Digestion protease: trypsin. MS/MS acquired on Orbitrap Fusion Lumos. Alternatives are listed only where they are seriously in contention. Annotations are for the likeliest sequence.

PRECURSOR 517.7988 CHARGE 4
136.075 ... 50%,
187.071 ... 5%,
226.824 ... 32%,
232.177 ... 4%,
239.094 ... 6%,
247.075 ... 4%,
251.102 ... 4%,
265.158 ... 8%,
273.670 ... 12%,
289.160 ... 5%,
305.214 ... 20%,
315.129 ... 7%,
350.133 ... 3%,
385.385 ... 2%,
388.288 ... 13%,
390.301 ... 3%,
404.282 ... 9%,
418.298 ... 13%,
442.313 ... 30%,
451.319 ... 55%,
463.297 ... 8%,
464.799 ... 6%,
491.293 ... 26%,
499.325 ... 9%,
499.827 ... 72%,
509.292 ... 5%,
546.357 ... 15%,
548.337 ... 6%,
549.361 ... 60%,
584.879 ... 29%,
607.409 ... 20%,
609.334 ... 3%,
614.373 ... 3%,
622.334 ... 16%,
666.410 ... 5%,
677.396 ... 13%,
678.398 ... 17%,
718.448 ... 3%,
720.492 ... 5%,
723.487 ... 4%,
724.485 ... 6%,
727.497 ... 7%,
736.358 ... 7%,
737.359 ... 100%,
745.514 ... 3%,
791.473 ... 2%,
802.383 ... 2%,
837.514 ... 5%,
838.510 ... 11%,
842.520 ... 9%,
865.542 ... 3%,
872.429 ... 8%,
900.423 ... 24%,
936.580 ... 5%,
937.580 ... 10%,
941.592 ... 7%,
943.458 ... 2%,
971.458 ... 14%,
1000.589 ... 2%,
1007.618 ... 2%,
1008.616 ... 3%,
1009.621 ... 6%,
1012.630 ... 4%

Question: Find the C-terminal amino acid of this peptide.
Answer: K, lysine.

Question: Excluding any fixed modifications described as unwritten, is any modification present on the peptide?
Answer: Yes, list a TMTpro tag on the N-terminus, a TMTpro tag on K8 and a TMTpro tag on K9.

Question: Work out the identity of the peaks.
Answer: 451.32 (y1); 442.31 (y2 2+); 499.83 (y3 2+); 549.36 (y4 2+); 584.88 (y5 2+); 666.41 (y6 2+); 491.29 (b1); 622.33 (b2); 737.36 (b3); 900.42 (b4); 971.46 (b5); 463.30 (a1); 872.43 (a4); 247.08 (int. MD); 350.13 (int. DYA); 548.34 (int. DK[TMTpro]); 136.08 (imm Y); 305.21 (intact tag)

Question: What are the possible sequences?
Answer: [TMTpro]-WMDYAVDK[TMTpro]K[TMTpro]
Confidence in the match: 99%